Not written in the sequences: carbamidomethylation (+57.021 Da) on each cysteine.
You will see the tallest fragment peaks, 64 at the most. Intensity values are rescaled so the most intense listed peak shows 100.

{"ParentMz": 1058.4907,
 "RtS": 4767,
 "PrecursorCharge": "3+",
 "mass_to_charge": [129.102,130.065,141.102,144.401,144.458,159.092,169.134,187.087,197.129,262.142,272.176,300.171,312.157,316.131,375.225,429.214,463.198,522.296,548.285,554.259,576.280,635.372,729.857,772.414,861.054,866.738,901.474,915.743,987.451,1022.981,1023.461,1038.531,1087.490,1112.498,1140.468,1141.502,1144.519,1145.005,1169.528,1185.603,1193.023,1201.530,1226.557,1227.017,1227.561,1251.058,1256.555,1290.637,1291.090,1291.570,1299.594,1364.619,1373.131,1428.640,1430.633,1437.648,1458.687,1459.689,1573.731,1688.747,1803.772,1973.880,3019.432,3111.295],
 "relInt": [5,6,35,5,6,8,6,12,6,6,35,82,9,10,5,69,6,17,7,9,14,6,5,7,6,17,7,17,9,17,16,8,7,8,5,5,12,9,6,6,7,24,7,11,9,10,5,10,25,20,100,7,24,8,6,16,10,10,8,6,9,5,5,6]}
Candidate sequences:
  LWEFPVNNEAGLDDDGSEFHEHIFLDK: confident
Mods: none
Monoisotopic mass: 3172.4414 Da
Mass error: +2.8 ppm
Cleavages seen: 21 of 26
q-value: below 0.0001
Neutral mass: 3172.450 Da
Peak annotations: 129.102 is y1-H2O | 159.092 is immonium W | 169.134 is int PV-CO | 197.129 is int PV | 262.142 is y2 | 272.176 is a2 | 300.171 is b2 | 316.131 is int WE | 375.225 is y3 | 429.214 is b3 | 463.198 is int WEF | 522.296 is y4 | 548.285 is a4 | 554.259 is int PVNNE | 576.280 is b4 | 635.372 is y5 | 729.857 is y12 2+ | 772.414 is b6 | 901.474 is y7 | 987.451 is y17 2+ | 1022.981 is y18 2+ | 1038.531 is y8 | 1087.490 is y19 2+ | 1112.498 is b9-NH3 | 1144.519 is y20 2+ | 1185.603 is y9 | 1193.023 is b21-NH3 2+ | 1201.530 is b21 2+ | 1251.058 is y22 2+ | 1291.090 is y23-NH3 2+ | 1299.594 is y23 2+ | 1364.619 is y24-NH3 2+ | 1373.131 is y24 2+ | 1428.640 is y25-H2O 2+ | 1437.648 is y25 2+ | 1458.687 is y12 | 1459.689 is y12 M+1 | 1573.731 is y13 | 1688.747 is y14 | 1803.772 is y15 | 1973.880 is y17

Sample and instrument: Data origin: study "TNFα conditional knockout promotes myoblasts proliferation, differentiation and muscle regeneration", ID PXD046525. The material is from Mus musculus. The sample: material: primary myoblasts; genotype: floxed control (Tnf flox); time: 2 days differentiation; extract: nuclear protein fraction. Proteins were digested with trypsin. Fragment spectra were generated by HCD and measured on Orbitrap Exploris 480.